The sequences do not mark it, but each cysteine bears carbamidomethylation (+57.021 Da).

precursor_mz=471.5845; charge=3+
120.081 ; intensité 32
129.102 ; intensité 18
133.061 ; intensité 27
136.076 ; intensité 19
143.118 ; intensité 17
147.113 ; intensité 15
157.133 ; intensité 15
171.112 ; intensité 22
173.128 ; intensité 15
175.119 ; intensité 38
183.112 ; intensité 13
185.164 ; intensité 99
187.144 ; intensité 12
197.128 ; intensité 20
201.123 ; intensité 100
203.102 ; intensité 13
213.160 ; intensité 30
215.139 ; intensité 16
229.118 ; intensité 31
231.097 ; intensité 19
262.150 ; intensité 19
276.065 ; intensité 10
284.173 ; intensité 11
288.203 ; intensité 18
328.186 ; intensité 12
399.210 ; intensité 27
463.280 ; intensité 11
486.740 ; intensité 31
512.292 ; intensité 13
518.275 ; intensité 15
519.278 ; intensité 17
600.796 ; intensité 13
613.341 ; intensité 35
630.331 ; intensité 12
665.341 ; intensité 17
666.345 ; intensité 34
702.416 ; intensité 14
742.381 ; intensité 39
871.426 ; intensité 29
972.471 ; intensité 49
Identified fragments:
ion	m/z
y1	175.119
a2	185.164
internal-IT-CO	187.144
internal-IT-H2O	197.128
internal-LD-CO	201.123
internal-TE-CO	203.102
b2	213.160
internal-IT	215.139
internal-LD	229.118
internal-TE	231.097
y2	262.150
b3	328.186
y3	399.210
y8^2+	486.740
y4	512.292
y10^2+	600.796
y5	613.341
y6	742.381
y7	871.426
y8	972.471
Hits:
1. VLDITEETLHSR 0.99
Molecular formula: C60H101N17O22
Explained intensity: 65%
Bond coverage: 10 of 11
Species: Homo sapiens
Order taken from the database: V1-L2

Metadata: The material is from Homo sapiens. Conditions of this sample: material: colorectal tissue, microdissected cells (FFPE); clinical group: normal mucosa. These are HCD spectra.